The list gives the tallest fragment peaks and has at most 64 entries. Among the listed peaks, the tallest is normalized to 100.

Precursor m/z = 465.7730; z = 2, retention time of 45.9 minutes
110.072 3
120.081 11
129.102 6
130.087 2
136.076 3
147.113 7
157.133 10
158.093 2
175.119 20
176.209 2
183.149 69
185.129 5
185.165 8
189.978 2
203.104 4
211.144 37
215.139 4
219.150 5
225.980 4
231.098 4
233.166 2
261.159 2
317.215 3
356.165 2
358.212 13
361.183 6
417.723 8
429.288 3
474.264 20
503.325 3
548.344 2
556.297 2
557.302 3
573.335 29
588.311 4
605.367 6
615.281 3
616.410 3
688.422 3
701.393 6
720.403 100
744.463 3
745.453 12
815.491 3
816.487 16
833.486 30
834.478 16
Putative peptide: PLFVLADR
Reliability: very high
Modifications: none
Elemental formula: C44H71N11O11
Precursor mass error: -2.2 ppm
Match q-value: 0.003
Protein match: Putative sec1 family domain-containing protein 1 (SMAX5B_004651, A0A2U9CH22)
Organism: Scophthalmus maximus
Observed mass: 929.531 Da
Fragment matches:
175.119  y1
361.183  y3
474.264  y4
573.335  y5
720.403  y6
833.486  y7
211.144  b2
358.212  b3
158.093  y1-NH3
183.149  a2
157.133  internal-LA-CO
185.129  internal-LA
233.166  internal-LF-CO
261.159  internal-LF
120.081  imm. F

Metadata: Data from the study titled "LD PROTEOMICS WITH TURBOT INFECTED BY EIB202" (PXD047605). The sample analysed here came from Scophthalmus maximus. Peptides were generated by digestion with trypsin. For these measurements the instrument was Q Exactive HF and fragmentation was done by HCD.